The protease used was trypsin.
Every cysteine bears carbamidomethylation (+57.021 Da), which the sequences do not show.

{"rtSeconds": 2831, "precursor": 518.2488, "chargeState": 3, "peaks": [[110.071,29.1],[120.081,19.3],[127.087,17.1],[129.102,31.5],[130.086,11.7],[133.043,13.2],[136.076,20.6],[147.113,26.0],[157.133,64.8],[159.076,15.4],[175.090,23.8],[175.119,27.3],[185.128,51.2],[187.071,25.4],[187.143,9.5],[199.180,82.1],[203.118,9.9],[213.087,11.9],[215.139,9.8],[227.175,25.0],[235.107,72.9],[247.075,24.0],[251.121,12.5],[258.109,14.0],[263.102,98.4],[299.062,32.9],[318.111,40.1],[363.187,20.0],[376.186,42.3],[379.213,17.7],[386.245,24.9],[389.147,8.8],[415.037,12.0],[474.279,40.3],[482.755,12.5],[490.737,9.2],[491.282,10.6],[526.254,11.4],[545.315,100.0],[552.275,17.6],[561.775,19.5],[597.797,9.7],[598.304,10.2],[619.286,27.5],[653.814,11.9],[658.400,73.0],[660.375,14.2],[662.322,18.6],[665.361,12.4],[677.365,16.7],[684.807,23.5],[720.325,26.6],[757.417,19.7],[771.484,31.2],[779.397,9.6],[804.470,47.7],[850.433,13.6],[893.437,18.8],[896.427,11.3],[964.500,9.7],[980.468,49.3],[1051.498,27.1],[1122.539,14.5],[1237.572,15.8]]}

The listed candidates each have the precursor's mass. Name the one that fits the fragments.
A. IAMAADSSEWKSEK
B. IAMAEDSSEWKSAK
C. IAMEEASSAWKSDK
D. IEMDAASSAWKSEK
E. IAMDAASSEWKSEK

Option E.

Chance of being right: 0.99
Ions assigned: a(2) = 157.133, b(2) = 185.128, y(8) = 980.468, int AMD = 318.111, y(1)-H2O = 129.102, y(11)²⁺ = 619.286, y(9) = 1051.498, y(13)²⁺ = 720.325, y(1) = 147.113, y(12)²⁺ = 684.807, y(3) = 363.187, y(10)²⁺ = 561.775, y(7) = 893.437, y(5) = 677.365, y(11) = 1237.572, y(10) = 1122.539, int DAA = 258.109, y(1)-NH3 = 130.086, y(9)²⁺ = 526.254, y(4) = 491.282, y(8)²⁺ = 490.737, int AMDA = 389.147